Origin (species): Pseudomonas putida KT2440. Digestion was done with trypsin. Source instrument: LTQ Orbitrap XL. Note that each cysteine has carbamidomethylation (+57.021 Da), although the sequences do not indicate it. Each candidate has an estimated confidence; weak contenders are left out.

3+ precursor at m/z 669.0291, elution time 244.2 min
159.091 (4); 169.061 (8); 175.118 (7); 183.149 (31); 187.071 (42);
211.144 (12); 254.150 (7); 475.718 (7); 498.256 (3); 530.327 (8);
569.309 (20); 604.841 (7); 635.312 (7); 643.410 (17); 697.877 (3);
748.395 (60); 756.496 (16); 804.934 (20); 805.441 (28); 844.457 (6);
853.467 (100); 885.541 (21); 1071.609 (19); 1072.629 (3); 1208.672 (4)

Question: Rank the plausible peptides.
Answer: EGIPLTADHWEILELLR
ID confidence: 0.99
Next best: none

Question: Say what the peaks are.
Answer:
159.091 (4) imm. W; 169.061 (8) b2-H2O; 175.118 (7) y1; 183.149 (31) internal-IP-CO; 187.071 (42) b2;
211.144 (12) internal-IP; 254.150 (7) ?; 475.718 (7) ?; 498.256 (3) internal-PLTAD; 530.327 (8) y4;
569.309 (20) y14 3+; 604.841 (7) y9 2+; 635.312 (7) internal-PLTADH; 643.410 (17) y5; 697.877 (3) y11 2+;
748.395 (60) y12 2+; 756.496 (16) y6; 804.934 (20) y13 2+; 805.441 (28) y13 2+ 13C; 844.457 (6) y14-H2O 2+;
853.467 (100) y14 2+; 885.541 (21) y7; 1071.609 (19) y8; 1072.629 (3) ?; 1208.672 (4) y9